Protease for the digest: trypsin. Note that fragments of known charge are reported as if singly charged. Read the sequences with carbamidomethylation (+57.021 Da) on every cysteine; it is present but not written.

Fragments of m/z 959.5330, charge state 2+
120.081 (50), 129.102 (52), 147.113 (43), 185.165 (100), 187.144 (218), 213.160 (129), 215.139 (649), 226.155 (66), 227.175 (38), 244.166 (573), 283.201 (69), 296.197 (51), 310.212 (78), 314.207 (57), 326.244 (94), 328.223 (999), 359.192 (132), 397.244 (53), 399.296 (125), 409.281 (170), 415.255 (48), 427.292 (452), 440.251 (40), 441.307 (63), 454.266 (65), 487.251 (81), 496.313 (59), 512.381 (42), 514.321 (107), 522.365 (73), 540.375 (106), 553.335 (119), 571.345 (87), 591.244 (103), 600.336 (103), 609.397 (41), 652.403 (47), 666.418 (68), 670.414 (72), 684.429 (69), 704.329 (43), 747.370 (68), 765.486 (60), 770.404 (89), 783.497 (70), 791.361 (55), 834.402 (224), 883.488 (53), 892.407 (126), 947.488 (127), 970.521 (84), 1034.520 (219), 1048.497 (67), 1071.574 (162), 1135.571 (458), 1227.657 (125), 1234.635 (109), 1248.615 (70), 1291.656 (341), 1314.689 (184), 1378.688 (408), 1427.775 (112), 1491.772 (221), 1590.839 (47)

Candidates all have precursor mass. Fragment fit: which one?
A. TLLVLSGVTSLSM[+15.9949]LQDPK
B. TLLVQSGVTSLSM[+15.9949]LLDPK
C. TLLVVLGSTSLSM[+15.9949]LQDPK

Answer: A
Totals of matched b and y ions: 21 for A, 8 for B and 16 for C.

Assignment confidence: very strong
Fragment ions: 129.102 y1-H2O, 147.113 y1, 185.165 LV-CO internal, 187.144 a2, 213.160 LV internal, 215.139 b2, 226.155 y2-H2O, 227.175 LL internal, 244.166 y2, 310.212 b3-H2O, 326.244 LLV internal, 328.223 b3, 359.192 y3, 399.296 a4, 409.281 b4-H2O, 427.292 b4, 487.251 y4, 512.381 a5, 522.365 b5-H2O, 540.375 b5, 600.336 y5, 609.397 b6-H2O, 666.418 b7-H2O, 684.429 b7, 747.370 y6, 765.486 b8-H2O, 770.404 y7-CH4SO, 783.497 b8, 834.402 y7, 883.488 y8-CH4SO, 947.488 y8, 970.521 y9-CH4SO, 1034.520 y9, 1071.574 y10-CH4SO, 1135.571 y10, 1227.657 y12-CH4SO, 1234.635 y11, 1291.656 y12, 1314.689 y13-CH4SO, 1378.688 y13, 1427.775 y14-CH4SO, 1491.772 y14, 1590.839 y15